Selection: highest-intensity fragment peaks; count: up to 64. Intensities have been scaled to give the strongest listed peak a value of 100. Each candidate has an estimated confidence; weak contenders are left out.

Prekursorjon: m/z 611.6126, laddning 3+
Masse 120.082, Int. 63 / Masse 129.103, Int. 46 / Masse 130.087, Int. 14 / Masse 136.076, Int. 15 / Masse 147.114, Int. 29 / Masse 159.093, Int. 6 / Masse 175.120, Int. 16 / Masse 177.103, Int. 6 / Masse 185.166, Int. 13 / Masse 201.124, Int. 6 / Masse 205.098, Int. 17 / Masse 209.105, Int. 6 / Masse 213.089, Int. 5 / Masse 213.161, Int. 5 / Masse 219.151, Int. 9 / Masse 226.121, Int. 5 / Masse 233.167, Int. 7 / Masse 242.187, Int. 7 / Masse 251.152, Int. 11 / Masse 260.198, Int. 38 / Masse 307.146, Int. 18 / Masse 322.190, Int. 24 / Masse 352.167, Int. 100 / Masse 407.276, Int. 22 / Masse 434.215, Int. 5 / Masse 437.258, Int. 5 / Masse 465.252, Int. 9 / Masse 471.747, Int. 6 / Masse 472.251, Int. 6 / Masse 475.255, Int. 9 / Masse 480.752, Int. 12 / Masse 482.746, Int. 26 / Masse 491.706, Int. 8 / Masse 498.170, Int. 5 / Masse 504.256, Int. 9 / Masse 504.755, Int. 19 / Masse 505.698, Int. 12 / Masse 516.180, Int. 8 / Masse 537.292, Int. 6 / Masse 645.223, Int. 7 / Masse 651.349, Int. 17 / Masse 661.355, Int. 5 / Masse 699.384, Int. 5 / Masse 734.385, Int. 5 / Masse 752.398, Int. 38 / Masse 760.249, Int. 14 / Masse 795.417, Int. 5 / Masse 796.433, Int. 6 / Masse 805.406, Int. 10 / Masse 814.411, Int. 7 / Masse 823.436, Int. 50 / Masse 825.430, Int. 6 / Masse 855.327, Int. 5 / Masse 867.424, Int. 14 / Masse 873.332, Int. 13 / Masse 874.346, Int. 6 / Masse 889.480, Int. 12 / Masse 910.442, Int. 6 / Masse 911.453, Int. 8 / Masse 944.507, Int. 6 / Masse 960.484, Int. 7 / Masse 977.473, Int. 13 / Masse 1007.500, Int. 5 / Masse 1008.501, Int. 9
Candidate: C(pyrocam)DKEEDLHATSLEFR
Conf.: favoured, 70%
Other candidates: none of these [outside chance, 30%]
Fragment assignments: 175.120 is y1, 322.190 is y2, 226.121 is y3++, 651.349 is y5, 752.398 is y6, 823.436 is y7, 960.484 is y8, 480.752 is y8++, 537.292 is y9++, 516.180 is b4, 645.223 is b5, 760.249 is b6, 873.332 is b7, 505.698 is b8++, 734.385 is y6-H2O, 471.747 is y8-H2O++, 498.170 is b4-H2O, 855.327 is b7-H2O, 120.082 is immonium F, 472.251 is y8-H2O++ isotope

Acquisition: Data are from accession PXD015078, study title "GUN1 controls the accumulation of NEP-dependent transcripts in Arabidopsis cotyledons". The sample is from Arabidopsis thaliana. Proteins were cut into peptides with trypsin. Data were collected on Q Exactive.